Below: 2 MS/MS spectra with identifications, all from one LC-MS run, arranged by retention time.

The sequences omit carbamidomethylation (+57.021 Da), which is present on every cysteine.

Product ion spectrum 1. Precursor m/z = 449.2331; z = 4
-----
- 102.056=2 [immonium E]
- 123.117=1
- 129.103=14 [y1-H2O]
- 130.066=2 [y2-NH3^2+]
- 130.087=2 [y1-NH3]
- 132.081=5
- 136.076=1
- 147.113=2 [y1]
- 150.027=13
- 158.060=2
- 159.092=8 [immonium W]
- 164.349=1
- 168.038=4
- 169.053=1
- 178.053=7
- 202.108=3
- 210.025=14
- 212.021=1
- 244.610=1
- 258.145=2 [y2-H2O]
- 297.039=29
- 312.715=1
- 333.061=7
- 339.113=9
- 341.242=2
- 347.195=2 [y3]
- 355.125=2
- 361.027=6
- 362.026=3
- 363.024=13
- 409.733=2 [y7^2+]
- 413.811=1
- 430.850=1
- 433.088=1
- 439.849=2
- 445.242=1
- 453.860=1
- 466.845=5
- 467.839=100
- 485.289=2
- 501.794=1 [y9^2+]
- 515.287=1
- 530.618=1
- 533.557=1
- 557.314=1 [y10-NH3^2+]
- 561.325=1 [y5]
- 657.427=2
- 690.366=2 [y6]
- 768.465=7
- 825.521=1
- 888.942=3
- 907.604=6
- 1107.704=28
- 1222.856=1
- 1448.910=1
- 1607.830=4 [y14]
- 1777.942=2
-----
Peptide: WSKM(ox)DQLAKELTAEK
Estimated probability: 85%
Explained intensity: 13%
Residues whose order the peaks leave open: S2-Q6, L7-A8, L11-T12, A13-E14

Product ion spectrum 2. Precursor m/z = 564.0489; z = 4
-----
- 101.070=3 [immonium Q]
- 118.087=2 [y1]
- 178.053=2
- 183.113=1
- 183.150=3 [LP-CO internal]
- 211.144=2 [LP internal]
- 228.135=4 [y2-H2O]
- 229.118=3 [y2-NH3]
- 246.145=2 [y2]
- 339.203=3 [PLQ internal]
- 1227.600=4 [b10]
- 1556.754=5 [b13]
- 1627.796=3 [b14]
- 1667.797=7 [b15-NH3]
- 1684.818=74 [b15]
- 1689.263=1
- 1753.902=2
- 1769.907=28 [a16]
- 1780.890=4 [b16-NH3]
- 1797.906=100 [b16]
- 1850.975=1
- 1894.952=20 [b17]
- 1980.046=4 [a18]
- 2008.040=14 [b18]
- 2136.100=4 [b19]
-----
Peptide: RGWRPSSREDSLEAGLPLQV
Estimated probability: 90%
Explained intensity: 98%
Residues whose order the peaks leave open: R1-D10, S11-E13

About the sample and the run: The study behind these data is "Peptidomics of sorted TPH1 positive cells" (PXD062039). Sample species: Homo sapiens. Human duodenal organoids with TPH1-Venus labelled enterochromaffin cells were sorted by FACS into fluorescent (TPH1 positive) and non-fluorescent (negative) populations. Peptidomics compared the two populations from independent sorts. Protease: none. Mass spectrometer used: Q Exactive.